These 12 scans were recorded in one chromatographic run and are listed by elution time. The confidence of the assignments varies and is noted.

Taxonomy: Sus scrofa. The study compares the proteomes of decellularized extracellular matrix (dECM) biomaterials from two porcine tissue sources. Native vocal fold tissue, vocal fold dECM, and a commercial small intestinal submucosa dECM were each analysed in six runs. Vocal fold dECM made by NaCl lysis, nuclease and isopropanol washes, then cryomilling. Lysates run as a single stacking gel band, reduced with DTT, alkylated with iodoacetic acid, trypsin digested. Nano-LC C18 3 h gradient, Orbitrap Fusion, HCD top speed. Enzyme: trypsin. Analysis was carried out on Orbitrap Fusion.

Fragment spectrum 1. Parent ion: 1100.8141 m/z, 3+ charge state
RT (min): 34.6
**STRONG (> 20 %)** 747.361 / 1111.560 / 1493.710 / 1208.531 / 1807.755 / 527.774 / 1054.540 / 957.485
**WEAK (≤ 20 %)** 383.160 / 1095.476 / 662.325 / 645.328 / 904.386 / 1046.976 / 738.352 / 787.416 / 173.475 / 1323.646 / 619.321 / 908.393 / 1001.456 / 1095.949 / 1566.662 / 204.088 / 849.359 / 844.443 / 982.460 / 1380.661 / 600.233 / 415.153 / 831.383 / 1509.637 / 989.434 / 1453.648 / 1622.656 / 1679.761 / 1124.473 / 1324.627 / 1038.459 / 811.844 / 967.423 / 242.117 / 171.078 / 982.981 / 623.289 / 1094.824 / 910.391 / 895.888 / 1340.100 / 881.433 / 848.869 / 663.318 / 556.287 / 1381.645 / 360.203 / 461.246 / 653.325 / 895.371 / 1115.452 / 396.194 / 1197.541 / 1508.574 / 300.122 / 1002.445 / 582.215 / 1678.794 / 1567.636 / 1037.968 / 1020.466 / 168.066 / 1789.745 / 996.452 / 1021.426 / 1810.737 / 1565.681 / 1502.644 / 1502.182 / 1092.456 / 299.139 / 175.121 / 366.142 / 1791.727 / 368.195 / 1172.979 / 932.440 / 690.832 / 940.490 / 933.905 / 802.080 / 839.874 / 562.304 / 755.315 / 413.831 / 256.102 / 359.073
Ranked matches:
* GP[Oxidation]AGPP[Oxidation]GGP[Oxidation]GDKGDP[Oxidation]GEDGQP[Oxidation]GPDGPP[Oxidation]GPAGTTGQR - 70%
Labelled peaks: 175.12 -> y1; 360.20 -> y3; 461.25 -> y4; 562.30 -> y5; 619.32 -> y6; 787.42 -> y8; 844.44 -> y9; 957.49 -> y10; 1054.54 -> y11; 527.77 -> y11++; 1111.56 -> y12; 556.29 -> y12++; 1323.65 -> y14; 662.33 -> y14++; 1380.66 -> y15; 690.83 -> y15++; 1493.71 -> y16; 747.36 -> y16++; 1678.79 -> y18; 1046.98 -> y22++; 1565.68 -> y34++; 171.08 -> b2; 242.12 -> b3; 299.14 -> b4; 396.19 -> b5; 623.29 -> b8; 908.39 -> b11; 1208.53 -> b14; 1622.66 -> b18; 811.84 -> b18++; 1807.76 -> b20; 904.39 -> b20++; 653.33 -> y14-H2O++; 738.35 -> y16-H2O++; 831.38 -> y18-NH3++; 1037.97 -> y22-H2O++; 1038.46 -> y22-NH3++; 1095.48 -> y23-H2O++; 1124.47 -> y24-NH3++; 1789.75 -> b20-H2O; 895.37 -> b20-H2O++; 1115.45 -> b25-NH3++; 368.20 -> a5; 1094.82 -> parent-H2O+++; 300.12 -> P[Oxidation]GE internal; 383.16 -> P[Oxidation]GPD internal; 415.15 -> DP[Oxidation]GE internal; 600.23 -> P[Oxidation]GEDGQ internal

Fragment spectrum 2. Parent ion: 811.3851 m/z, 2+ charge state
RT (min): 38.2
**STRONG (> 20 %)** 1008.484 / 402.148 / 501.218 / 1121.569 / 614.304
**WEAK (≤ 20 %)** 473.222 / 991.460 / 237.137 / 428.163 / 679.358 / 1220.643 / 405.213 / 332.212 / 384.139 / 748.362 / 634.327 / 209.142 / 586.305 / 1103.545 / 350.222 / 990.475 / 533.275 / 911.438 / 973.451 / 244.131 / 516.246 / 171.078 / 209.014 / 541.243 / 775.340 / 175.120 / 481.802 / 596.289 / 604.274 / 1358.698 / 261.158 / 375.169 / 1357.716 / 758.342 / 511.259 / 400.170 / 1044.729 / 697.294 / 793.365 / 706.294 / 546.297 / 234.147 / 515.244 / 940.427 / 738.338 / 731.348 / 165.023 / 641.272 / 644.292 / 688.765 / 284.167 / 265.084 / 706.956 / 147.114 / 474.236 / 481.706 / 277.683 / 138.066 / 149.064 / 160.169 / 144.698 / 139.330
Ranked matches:
* TM[Dioxidation]HVLPYNTQGNSK - 85%
Labelled peaks: 147.11 -> y1; 234.15 -> y2; 405.21 -> y4; 533.28 -> y5; 634.33 -> y6; 748.36 -> y7; 911.44 -> y8; 1008.48 -> y9; 1121.57 -> y10; 1220.64 -> y11; 1357.72 -> y12; 679.36 -> y12++; 265.08 -> b2; 402.15 -> b3; 501.22 -> b4; 614.30 -> b5; 738.34 -> b13++; 516.25 -> y5-NH3; 731.35 -> y7-NH3; 990.48 -> y9-H2O; 991.46 -> y9-NH3; 1103.55 -> y10-H2O; 384.14 -> b3-H2O; 596.29 -> b5-H2O; 473.22 -> a4; 586.31 -> a5; 209.14 -> HV-CO internal; 237.14 -> HV internal; 350.22 -> HVL internal; 375.17 -> PYN internal; 400.17 -> M[Dioxidation]HV internal; 604.27 -> PYNTQ internal

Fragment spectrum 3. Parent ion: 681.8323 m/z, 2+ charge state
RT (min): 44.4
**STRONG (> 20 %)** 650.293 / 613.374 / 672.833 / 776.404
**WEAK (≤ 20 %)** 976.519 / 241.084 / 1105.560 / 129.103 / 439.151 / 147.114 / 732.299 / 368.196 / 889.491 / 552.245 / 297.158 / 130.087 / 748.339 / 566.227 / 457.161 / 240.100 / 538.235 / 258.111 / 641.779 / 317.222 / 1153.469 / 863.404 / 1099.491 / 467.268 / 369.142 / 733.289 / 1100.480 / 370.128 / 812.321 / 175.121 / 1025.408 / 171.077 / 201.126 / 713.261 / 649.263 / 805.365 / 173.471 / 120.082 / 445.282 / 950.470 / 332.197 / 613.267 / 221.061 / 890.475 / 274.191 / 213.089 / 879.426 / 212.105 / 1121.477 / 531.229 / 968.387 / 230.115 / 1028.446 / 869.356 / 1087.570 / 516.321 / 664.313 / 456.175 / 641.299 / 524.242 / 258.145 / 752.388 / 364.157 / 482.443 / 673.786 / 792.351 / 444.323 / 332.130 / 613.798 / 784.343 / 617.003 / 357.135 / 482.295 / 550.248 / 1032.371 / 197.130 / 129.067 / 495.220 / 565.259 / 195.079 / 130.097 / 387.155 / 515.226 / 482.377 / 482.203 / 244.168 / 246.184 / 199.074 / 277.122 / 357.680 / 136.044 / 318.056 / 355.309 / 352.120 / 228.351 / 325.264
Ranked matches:
* QEESLM[Dioxidation]PAQAVK - 90%
Labelled peaks: 147.11 -> y1; 246.18 -> y2; 317.22 -> y3; 445.28 -> y4; 516.32 -> y5; 613.37 -> y6; 776.40 -> y7; 889.49 -> y8; 976.52 -> y9; 1105.56 -> y10; 258.11 -> b2; 387.16 -> b3; 129.10 -> y1-H2O; 130.09 -> y1-NH3; 240.10 -> b2-H2O; 241.08 -> b2-NH3; 369.14 -> b3-H2O; 370.13 -> b3-NH3; 456.18 -> b4-H2O; 457.16 -> b4-NH3; 732.30 -> b6-H2O; 1028.45 -> b9-H2O; 1099.49 -> b10-H2O; 230.12 -> a2; 672.83 -> parent-H2O++; 297.16 -> PAQ internal; 332.13 -> M[Dioxidation]PA internal; 364.16 -> SLM[Dioxidation] internal; 368.20 -> PAQA internal; 467.27 -> PAQAV internal

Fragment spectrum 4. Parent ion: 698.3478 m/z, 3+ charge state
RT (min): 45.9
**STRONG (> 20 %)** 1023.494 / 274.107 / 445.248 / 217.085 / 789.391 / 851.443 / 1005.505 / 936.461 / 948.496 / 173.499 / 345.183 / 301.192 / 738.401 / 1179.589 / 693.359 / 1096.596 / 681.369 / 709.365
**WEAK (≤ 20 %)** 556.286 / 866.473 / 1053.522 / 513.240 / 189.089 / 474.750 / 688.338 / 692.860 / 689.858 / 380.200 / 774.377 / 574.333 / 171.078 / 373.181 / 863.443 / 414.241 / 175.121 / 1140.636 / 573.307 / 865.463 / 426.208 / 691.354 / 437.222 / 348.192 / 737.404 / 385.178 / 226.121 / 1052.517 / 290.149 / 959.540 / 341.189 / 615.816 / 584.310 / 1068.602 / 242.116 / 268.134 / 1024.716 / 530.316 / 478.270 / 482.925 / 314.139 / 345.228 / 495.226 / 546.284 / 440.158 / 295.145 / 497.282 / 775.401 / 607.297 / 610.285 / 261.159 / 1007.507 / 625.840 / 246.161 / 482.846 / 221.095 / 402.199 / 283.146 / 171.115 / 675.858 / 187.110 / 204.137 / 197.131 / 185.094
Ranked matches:
* SPEAQPVPGPQGPP[Oxidation]GPP[Oxidation]GP[Oxidation]PGK - 50%
* SPEAQPVPGPQGPP[Oxidation]GPP[Oxidation]GPP[Oxidation]GK - 25%
Labelled peaks for the first candidate: 204.14 -> y2; 301.19 -> y3; 414.24 -> y4; 584.31 -> y6; 681.37 -> y7; 341.19 -> y7++; 738.40 -> y8; 851.44 -> y9; 948.50 -> y10; 474.75 -> y10++; 1005.51 -> y11; 615.82 -> y13++; 692.86 -> y15++; 185.09 -> b2; 314.14 -> b3; 385.18 -> b4; 513.24 -> b5; 610.29 -> b6; 709.37 -> b7; 863.44 -> b9; 187.11 -> y2-NH3; 607.30 -> y13-NH3++; 495.23 -> b5-H2O; 691.35 -> b7-H2O; 789.39 -> b8-NH3; 268.13 -> GPP[Oxidation] internal; 283.15 -> GPQ internal; 380.20 -> PGPQ internal; 426.21 -> PEAQ internal; 437.22 -> PGPQG internal; 693.36 -> y15++ isotope

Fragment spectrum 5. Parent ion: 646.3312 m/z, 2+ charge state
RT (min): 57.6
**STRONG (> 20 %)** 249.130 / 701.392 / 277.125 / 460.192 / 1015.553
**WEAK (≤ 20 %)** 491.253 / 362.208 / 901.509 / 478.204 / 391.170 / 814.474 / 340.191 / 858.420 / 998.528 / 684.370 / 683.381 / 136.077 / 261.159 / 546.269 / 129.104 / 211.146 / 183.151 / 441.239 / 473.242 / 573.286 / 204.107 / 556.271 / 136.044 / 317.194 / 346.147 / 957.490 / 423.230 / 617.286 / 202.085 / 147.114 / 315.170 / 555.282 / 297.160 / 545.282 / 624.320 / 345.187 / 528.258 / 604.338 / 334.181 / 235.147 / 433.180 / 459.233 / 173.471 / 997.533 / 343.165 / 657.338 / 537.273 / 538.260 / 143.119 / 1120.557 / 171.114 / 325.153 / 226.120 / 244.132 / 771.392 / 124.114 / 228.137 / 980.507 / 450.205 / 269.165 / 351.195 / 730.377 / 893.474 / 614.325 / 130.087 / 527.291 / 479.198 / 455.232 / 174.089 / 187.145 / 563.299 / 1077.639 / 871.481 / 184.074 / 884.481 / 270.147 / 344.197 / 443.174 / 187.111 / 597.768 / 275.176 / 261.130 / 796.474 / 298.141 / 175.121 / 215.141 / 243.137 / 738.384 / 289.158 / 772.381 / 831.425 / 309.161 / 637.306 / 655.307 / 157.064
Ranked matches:
* M[Dioxidation]INSLPIETNK - 85%
Organism: Sus scrofa
Labelled peaks: 147.11 -> y1; 261.16 -> y2; 362.21 -> y3; 491.25 -> y4; 604.34 -> y5; 701.39 -> y6; 814.47 -> y7; 901.51 -> y8; 1015.55 -> y9; 277.13 -> b2; 391.17 -> b3; 478.20 -> b4; 129.10 -> y1-H2O; 130.09 -> y1-NH3; 244.13 -> y2-NH3; 344.20 -> y3-H2O; 473.24 -> y4-H2O; 683.38 -> y6-H2O; 684.37 -> y6-NH3; 796.47 -> y7-H2O; 884.48 -> y8-NH3; 998.53 -> y9-NH3; 460.19 -> b4-H2O; 136.04 -> a1; 249.13 -> a2; 450.21 -> a4; 174.09 -> NS-CO internal; 183.15 -> LP-CO internal; 184.07 -> NS-H2O internal; 202.09 -> NS internal; 211.15 -> LP internal; 215.14 -> IE-CO internal; 228.14 -> IN internal; 243.14 -> IE internal; 297.16 -> INS-H2O internal; 315.17 -> INS internal; 340.19 -> PIE internal; 441.24 -> PIET internal; 555.28 -> PIETN internal

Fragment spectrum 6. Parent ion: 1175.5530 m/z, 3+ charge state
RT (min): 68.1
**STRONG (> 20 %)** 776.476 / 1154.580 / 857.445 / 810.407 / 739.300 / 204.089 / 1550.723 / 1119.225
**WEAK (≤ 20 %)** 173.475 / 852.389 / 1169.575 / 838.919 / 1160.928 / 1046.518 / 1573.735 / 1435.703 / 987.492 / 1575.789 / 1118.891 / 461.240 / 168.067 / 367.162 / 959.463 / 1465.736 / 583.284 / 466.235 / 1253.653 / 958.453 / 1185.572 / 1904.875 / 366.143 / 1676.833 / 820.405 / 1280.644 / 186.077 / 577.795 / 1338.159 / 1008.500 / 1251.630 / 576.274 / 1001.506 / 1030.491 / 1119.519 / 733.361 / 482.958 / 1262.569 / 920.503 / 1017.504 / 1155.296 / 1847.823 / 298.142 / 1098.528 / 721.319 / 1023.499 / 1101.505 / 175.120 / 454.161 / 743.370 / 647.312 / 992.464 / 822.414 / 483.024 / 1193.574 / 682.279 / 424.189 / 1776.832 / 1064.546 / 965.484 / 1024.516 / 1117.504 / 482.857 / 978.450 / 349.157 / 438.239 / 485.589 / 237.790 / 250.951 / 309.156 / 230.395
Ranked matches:
* EEPARPAALEGAGGEDPEAGPGPDVPAEPLADGEQK with an M+1 precursor - 90%
Organism: Sus scrofa
Labelled peaks: 461.24 -> y4; 576.27 -> y5; 647.31 -> y6; 857.45 -> y8; 1154.58 -> y11; 577.80 -> y11++; 1253.65 -> y12; 1465.74 -> y14; 733.36 -> y14++; 810.41 -> y16++; 1676.83 -> y17; 838.92 -> y17++; 987.49 -> y20++; 583.28 -> b5; 822.41 -> b8; 1064.55 -> b10; 1435.70 -> b15; 1550.72 -> b16; 1776.83 -> b18; 1904.88 -> b20; 1185.57 -> b25++; 743.37 -> y7-NH3; 1575.79 -> y33-H2O++; 992.46 -> b21-H2O++; 1169.58 -> parent-NH3+++; 298.14 -> EPA internal; 367.16 -> PGPD internal; 466.24 -> PGPDV internal

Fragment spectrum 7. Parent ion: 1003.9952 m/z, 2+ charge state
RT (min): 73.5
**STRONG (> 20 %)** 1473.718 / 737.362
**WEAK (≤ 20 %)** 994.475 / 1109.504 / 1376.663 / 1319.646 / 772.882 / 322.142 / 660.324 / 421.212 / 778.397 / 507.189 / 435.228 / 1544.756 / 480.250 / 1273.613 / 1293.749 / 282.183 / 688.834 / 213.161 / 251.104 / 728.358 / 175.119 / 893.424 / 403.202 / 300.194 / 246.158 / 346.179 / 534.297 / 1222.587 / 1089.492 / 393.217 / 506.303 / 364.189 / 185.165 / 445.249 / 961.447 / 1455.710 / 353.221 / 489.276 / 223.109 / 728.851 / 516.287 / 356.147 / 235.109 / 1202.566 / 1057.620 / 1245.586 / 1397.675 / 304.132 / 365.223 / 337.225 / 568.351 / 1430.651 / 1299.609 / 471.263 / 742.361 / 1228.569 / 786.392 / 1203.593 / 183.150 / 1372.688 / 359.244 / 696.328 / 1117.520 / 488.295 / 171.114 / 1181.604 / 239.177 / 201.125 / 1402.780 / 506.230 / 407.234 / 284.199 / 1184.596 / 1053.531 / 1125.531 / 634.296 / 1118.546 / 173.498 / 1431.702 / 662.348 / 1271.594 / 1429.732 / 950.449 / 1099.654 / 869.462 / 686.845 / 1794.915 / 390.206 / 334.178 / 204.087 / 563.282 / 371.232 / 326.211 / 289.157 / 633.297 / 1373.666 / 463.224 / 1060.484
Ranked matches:
* VLSYAPGPLDTDM[Dioxidation]QQIAR - 90%
Labelled peaks: 175.12 -> y1; 246.16 -> y2; 359.24 -> y3; 778.40 -> y6; 893.42 -> y7; 994.48 -> y8; 1109.50 -> y9; 1222.59 -> y10; 1319.65 -> y11; 660.32 -> y11++; 1376.66 -> y12; 688.83 -> y12++; 1473.72 -> y13; 737.36 -> y13++; 1544.76 -> y14; 772.88 -> y14++; 213.16 -> b2; 300.19 -> b3; 534.30 -> b5; 1455.71 -> y13-H2O; 728.36 -> y13-H2O++; 728.85 -> y13-NH3++; 282.18 -> b3-H2O; 445.25 -> b4-H2O; 516.29 -> b5-H2O; 185.17 -> a2; 506.30 -> a5; 201.13 -> LS internal; 223.11 -> SY-CO internal; 235.11 -> YA internal; 251.10 -> SY internal; 304.13 -> SYA-H2O internal; 322.14 -> SYA internal; 346.18 -> LSY-H2O internal; 364.19 -> LSY internal; 365.22 -> PGPL internal; 435.23 -> LSYA internal; 480.25 -> PGPLD internal

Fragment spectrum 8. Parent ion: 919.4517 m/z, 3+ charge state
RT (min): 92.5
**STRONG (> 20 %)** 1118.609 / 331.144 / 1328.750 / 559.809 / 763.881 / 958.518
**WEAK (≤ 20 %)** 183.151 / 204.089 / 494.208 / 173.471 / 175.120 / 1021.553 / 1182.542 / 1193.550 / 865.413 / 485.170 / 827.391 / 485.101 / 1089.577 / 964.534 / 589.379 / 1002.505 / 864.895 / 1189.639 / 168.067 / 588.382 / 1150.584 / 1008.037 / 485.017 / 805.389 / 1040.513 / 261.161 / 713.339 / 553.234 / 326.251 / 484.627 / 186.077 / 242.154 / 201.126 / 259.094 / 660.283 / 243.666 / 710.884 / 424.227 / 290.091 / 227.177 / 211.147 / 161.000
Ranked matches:
* LFYAM[Oxidation]AGGPEEM[Oxidation]VPIPGNTNYAILR - 35%
* LFYAM[Oxidation]AGGP[Oxidation]EEMVPIPGNTNYAILR - 5%
Labelled peaks for the first candidate: 175.12 -> y1; 964.53 -> y8; 1021.55 -> y9; 1118.61 -> y10; 559.81 -> y10++; 1328.75 -> y12; 261.16 -> b2; 424.23 -> b3; 713.34 -> b6; 827.39 -> b8; 1182.54 -> b11

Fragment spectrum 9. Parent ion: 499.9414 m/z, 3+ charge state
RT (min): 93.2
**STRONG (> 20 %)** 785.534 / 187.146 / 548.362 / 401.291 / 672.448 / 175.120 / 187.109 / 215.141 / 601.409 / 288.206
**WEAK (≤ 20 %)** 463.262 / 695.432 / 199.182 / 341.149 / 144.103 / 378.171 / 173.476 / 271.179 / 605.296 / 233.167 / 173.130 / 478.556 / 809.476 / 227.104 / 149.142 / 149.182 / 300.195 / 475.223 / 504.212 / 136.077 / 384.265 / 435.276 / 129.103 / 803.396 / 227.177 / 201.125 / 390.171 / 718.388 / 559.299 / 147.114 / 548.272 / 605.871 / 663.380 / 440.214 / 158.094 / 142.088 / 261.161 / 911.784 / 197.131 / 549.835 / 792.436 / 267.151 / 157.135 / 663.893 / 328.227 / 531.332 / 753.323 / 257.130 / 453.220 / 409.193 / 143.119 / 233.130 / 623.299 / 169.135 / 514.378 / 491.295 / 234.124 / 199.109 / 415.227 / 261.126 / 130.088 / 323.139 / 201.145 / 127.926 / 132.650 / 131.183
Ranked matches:
* IK[Carboxymethyl]YPENFFLLR - 75%
Labelled peaks: 175.12 -> y1; 288.21 -> y2; 401.29 -> y3; 548.36 -> y4; 695.43 -> y5; 809.48 -> y6; 300.20 -> b2; 463.26 -> b3; 803.40 -> b6; 158.09 -> y1-NH3; 271.18 -> y2-NH3; 384.27 -> y3-NH3; 531.33 -> y4-NH3; 142.09 -> b2-NH3++; 323.14 -> PEN-H2O internal; 341.15 -> PEN internal; 390.17 -> YPE internal; 409.19 -> NFF internal; 504.21 -> YPEN internal; 136.08 -> immonium Y

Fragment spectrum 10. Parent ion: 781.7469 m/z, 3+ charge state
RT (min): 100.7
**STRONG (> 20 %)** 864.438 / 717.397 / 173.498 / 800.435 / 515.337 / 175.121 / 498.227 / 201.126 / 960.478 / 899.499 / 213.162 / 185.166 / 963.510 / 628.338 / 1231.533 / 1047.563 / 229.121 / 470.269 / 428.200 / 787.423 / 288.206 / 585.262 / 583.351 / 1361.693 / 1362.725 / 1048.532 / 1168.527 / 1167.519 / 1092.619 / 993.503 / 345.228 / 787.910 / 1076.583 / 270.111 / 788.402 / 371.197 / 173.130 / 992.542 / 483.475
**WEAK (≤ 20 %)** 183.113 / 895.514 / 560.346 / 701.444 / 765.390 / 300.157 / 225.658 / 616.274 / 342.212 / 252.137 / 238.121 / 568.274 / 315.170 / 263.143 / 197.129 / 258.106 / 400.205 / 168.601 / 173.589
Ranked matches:
* LVEAGIVSPGDLDLVM[Oxidation]SDGLGLR with an M+1 precursor - 99%
Labelled peaks: 175.12 -> y1; 288.21 -> y2; 345.23 -> y3; 515.34 -> y5; 717.40 -> y7; 864.44 -> y8; 963.51 -> y9; 1076.58 -> y10; 213.16 -> b2; 470.27 -> b5; 583.35 -> b6; 800.44 -> y8-CH4SO; 899.50 -> y9-CH4SO; 185.17 -> a2; 270.11 -> PGD internal; 300.16 -> VEA internal; 371.20 -> EAGI internal; 498.23 -> PGDLD internal

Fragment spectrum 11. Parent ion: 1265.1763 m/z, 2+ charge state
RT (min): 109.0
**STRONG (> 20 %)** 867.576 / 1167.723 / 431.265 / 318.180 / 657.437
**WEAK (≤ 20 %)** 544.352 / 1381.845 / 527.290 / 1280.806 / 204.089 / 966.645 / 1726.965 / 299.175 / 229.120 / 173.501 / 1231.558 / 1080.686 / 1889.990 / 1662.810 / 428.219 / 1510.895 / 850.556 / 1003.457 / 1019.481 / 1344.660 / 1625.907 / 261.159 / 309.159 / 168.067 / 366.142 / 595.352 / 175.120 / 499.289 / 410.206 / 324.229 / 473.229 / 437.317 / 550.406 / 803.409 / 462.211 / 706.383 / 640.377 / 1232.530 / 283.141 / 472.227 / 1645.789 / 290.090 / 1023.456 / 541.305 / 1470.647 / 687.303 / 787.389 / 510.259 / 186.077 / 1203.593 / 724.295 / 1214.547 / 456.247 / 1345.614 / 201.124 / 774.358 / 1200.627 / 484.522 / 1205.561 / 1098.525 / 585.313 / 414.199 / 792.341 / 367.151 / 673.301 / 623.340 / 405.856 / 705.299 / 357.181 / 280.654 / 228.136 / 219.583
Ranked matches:
* VELNALM[Dioxidation]TDETISNVPILILGNK - 90%
Organism: Sus scrofa
Labelled peaks: 261.16 -> y2; 318.18 -> y3; 431.27 -> y4; 544.35 -> y5; 657.44 -> y6; 867.58 -> y8; 966.65 -> y9; 1080.69 -> y10; 1167.72 -> y11; 1280.81 -> y12; 1381.85 -> y13; 1510.90 -> y14; 1625.91 -> y15; 1726.97 -> y16; 1889.99 -> y17; 229.12 -> b2; 456.25 -> b4; 527.29 -> b5; 640.38 -> b6; 803.41 -> b7; 1019.48 -> b9; 1662.81 -> b15; 850.56 -> y8-NH3; 510.26 -> b5-NH3; 623.34 -> b6-NH3; 1231.56 -> b11-H2O; 1232.53 -> b11-NH3; 1344.66 -> b12-H2O; 1345.61 -> b12-NH3; 1645.79 -> b15-NH3; 201.12 -> a2; 499.29 -> a5; 228.14 -> LN internal; 299.18 -> LNA internal; 324.23 -> PIL internal; 357.18 -> ELN internal; 428.22 -> ELNA internal; 437.32 -> PILI internal; 550.41 -> PILIL internal

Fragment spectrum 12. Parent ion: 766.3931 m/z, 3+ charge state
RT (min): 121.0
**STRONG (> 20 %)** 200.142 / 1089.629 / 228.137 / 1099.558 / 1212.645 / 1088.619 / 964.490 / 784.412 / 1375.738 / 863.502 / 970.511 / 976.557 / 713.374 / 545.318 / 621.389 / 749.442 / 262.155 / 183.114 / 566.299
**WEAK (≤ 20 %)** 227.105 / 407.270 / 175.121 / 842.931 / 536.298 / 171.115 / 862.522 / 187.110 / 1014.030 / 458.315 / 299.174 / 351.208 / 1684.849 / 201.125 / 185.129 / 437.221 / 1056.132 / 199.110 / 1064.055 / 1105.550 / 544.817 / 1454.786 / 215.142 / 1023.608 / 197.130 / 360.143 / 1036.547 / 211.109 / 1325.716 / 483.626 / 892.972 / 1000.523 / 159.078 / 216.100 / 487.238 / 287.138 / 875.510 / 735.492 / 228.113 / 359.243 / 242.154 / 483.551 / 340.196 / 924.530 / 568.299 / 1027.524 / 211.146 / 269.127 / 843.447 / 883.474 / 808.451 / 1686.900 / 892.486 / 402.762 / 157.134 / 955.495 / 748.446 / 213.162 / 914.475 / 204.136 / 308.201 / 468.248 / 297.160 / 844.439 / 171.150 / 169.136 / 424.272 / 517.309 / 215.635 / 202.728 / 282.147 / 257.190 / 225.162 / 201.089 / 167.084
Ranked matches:
* NLANTVTEEILEK[Carboxymethyl]AFSQFGK - 75%
Labelled peaks: 204.14 -> y2; 351.21 -> y3; 566.30 -> y5; 713.37 -> y6; 784.41 -> y7; 970.51 -> y8; 1099.56 -> y9; 1212.65 -> y10; 1325.72 -> y11; 1454.79 -> y12; 1684.85 -> y14; 842.93 -> y14++; 892.49 -> y15++; 228.14 -> b2; 299.17 -> b3; 187.11 -> y2-NH3; 883.47 -> y15-H2O++; 211.11 -> b2-NH3; 282.15 -> b3-NH3; 200.14 -> a2; 269.13 -> ANT-H2O internal; 287.14 -> ANT internal; 360.14 -> TEE internal